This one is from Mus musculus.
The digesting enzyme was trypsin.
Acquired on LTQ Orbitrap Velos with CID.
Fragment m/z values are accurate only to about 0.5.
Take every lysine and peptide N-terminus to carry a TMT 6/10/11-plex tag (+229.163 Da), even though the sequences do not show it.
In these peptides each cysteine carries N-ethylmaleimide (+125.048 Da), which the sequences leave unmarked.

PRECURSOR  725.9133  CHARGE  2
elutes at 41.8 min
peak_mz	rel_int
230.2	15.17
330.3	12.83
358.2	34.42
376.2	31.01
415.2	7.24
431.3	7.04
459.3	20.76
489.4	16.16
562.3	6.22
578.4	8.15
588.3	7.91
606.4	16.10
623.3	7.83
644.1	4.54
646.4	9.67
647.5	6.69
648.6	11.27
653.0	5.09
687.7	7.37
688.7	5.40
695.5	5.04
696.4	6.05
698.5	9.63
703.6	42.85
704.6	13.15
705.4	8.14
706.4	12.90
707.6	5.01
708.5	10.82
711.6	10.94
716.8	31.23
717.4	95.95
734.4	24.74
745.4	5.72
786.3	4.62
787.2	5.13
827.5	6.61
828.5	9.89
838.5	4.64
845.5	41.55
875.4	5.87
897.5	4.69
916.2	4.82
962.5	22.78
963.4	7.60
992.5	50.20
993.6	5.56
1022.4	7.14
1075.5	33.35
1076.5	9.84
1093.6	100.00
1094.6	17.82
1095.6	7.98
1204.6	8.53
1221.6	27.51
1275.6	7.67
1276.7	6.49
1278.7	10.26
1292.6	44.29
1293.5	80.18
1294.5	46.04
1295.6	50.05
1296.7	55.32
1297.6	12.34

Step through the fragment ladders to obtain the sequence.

The neutral mass is 1449.812 Da for the 2+ precursor at m/z 725.9133.

y series read C-terminus first; origin at water plus a proton (19.018):
y1 376.2: +357.2 = K(+229.16)
y2 489.4: +113.2 = L/I
y4 845.5: +356.1 = a mass that would fit C(+125.05) + Q
y5 992.5: +147.0 = F
y6 1093.6: +101.1 = T
MH+ - last y ion: 357.2 = Q with the terminal +229.16

Start at 1.007 (a proton) and follow the b series from the N-terminus:
b1 358.2: +357.2 = Q with the terminal +229.16
b2 459.3: +101.1 = T
b3 606.4: +147.1 = F
b4 734.4: +128.0 = Q
b5 962.5: +228.1 = C(+125.05)
b6 1075.5: +113.0 = L/I
From the last b ion up to MH+ less water: 357.3 = K(+229.16)

Matched peptide: QTFQCLK. Calculated mass: 1449.806 Da. These steps cannot tell L from I.

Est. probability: 99%
Peak labels: 1093.6 y6 | 992.5 y5 | 845.5 y4 | 358.2 b1 | 1075.5 b6 | 716.8 precursor-18^2+ | 376.2 y1 | 734.4 b4 | 962.5 b5 | 459.3 b2 | 1094.6 y6 M+1 | 489.4 y2 | 606.4 b3 | 706.4 a4 | 330.3 a1 | 828.5 y4-17 | 578.4 a3 | 588.3 b3-18 | 963.4 b5 M+1 | 431.3 a2 | 827.5 y4-18 | 993.6 y5 M+1